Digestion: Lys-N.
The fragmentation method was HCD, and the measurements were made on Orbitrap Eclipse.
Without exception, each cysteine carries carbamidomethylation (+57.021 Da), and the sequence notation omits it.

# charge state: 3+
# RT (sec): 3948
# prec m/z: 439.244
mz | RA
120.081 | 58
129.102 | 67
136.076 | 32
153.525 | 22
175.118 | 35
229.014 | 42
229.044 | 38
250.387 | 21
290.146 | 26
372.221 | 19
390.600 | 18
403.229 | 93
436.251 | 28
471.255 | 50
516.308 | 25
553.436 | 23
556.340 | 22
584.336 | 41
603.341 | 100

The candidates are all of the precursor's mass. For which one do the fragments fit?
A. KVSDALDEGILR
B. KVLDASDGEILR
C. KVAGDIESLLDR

C, which is KVAGDIESLLDR.

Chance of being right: 99%
Assigned peaks: 175.118 = y1, 290.146 = y2, 403.229 = y3, 471.255 = b5, 516.308 = y4, 556.340 = a6, 584.336 = b6, 603.341 = y5